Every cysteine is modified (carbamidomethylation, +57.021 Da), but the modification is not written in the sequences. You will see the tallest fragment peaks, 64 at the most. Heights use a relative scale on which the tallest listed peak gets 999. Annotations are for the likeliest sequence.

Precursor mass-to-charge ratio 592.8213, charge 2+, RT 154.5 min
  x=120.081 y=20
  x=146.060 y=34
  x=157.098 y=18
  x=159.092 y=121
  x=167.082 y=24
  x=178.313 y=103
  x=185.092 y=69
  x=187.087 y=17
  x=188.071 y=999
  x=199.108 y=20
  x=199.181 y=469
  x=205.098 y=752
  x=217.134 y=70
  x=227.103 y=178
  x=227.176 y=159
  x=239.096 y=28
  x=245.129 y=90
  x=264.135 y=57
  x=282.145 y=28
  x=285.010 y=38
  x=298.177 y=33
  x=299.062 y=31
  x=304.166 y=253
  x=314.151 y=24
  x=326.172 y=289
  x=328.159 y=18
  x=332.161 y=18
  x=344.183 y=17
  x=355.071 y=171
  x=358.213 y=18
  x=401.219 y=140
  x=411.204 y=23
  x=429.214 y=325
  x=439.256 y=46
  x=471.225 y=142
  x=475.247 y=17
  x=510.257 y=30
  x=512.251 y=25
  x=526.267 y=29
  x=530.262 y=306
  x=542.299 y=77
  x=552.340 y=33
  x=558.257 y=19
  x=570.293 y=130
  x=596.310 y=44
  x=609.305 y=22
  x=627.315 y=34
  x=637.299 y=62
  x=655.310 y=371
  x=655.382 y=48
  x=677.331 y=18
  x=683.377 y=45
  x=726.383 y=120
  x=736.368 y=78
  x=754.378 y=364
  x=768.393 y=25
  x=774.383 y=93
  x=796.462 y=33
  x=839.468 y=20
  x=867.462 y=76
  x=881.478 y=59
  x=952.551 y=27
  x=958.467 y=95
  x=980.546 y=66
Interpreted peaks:
mz,ion
120.08,imm(F)
159.09,imm(W)
187.09,y1-H2O+
199.18,a2+
205.10,y1+
227.18,b2+
264.14,internal PSP-H2O
282.15,internal PSP
298.18,internal IPS
304.17,y2+
314.15,internal SPF-H2O
326.17,internal PEV
332.16,internal SPF
429.21,internal PSPF
471.23,internal PFPE
512.25,y4-H2O+
526.27,internal PSPFP
530.26,y4+
570.29,internal PFPEV
655.31,internal PSPFPE
655.38,b6+
677.33,y5+
774.38,y6+
881.48,b8+
952.55,a9+
958.47,y8+
980.55,b9+
Putative peptide: LIPSPFPEVW
Posterior probability: 99%
PTMs: none | Chemical formula: C60H85N11O14 | Theoretical neutral mass: 1183.6277 Da | Precursor mass error: +0.3 ppm | Matched intensity: 55% | Protein match: Glutaminyl-peptide cyclotransferase (QPCT, Q16769) | Protein positions: 320-329 | Precursor neutral mass: 1183.628 Da | Cleavage: one end was not made by the enzyme

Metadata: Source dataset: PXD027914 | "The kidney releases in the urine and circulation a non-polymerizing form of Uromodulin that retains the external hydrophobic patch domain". The sample material stems from Homo sapiens. Recorded for this sample: method: Orbitrap Fusion Lumos, chymotrypsin digest, EThcD. The proteins had been digested by chymotrypsin. Fragmented using HCD.